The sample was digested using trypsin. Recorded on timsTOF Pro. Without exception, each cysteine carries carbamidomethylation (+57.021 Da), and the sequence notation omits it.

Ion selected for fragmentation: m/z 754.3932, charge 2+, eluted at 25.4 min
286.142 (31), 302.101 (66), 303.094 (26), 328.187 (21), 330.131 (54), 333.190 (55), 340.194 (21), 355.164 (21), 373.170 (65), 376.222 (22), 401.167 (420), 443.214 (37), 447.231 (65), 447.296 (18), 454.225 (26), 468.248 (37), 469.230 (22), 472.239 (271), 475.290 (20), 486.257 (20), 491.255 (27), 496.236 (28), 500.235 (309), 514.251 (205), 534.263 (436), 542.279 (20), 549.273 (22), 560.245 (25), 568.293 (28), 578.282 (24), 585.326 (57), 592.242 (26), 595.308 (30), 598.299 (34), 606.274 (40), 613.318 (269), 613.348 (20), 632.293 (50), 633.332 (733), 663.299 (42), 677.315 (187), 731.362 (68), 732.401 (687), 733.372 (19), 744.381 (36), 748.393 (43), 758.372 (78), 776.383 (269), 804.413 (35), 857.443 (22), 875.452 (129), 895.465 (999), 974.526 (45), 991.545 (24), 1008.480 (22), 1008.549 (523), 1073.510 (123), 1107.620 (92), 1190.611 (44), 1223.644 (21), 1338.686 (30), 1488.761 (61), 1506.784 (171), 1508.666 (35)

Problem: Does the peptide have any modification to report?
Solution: No modification to report.

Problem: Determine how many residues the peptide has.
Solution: 14 residues in total.

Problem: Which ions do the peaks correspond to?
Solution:
y3 +ASR: 333.190
y4 +N: 447.231
y5 +S: 534.263
y6 +V: 633.332
y7 +V: 732.401
y8 +Y: 895.465
y9 +L: 1008.549
y10 +V: 1107.620
b3 +VAD: 286.142
b4 +D: 401.167
b5 +V: 500.235
b6 +L: 613.318
b7 +Y: 776.383
b8 +V: 875.452
b9 +V: 974.526
b6-H2O: 595.308
b7-H2O: 758.372
b8-H2O: 857.443
a4: 373.170
a5: 472.239
a6: 585.326
a7: 748.393
internal ADD: 302.101
internal DVL: 328.187
internal DDV: 330.131
internal VLY: 376.222
internal DDVL: 443.214
internal VLYV: 475.290

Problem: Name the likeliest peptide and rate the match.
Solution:
1. VADDVLYVVSNASR	almost certain, 99%

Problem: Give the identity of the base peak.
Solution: The m/z 895.465 peak is y8, meaning the last 8 residues (YVVSNASR), charge 1+.

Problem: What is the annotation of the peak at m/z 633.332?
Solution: The peak at m/z 633.332 belongs to y6, i.e. the last 6 residues (VSNASR), charge 1+.

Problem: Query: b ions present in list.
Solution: b3, b4, b5, b6, b7, b8 and b9.

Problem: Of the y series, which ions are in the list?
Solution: y3, y4, y5, y6, y7, y8, y9 and y10.